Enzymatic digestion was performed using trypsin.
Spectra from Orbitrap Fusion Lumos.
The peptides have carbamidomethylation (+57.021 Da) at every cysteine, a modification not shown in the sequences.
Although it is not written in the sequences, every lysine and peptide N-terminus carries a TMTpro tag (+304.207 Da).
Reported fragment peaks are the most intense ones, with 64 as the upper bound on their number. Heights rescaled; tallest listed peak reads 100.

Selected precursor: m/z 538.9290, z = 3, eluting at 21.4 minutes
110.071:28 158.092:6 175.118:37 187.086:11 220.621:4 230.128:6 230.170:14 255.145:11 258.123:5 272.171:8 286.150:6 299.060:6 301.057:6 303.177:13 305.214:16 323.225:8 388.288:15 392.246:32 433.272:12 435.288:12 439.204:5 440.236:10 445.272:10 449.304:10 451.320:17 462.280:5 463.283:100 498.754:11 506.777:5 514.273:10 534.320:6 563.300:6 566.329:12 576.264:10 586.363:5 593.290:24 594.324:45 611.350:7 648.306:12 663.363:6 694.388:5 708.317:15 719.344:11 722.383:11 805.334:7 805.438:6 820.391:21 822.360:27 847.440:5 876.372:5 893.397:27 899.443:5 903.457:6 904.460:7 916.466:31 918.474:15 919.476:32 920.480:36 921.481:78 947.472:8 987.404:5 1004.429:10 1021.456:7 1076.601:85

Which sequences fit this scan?
SAMQANDH(ox)HQR
Probability correct: 0.90
Not ruled out: SAMQANDHH(ox)QR, probability 0.10
Same sequence; the site is what is uncertain.

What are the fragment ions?
Imm-H (110.071), y1-NH3 (158.092), y1 (175.118), y3++ (220.621), y2-NH3 (286.150), y2 (303.177), tag ion (305.214), b1 (392.246), a2 (435.288), y3 (440.236), b2-H2O (445.272), b2 (463.283), a3 (566.329), y4-NH3 (576.264), y4 (593.290), b3 (594.324), a4 (694.388), y5 (708.317), b4 (722.383), y6-NH3 (805.334), y6 (822.360), y7-NH3 (876.372), y7 (893.397), y8-NH3 (1004.429), y8 (1021.456)

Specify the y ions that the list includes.
y1, y2, y3, y4, y5, y6, y7 and y8.

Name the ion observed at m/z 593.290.
The peak at m/z 593.290 belongs to y4, i.e. the last 4 residues (HHQR), charge 1+.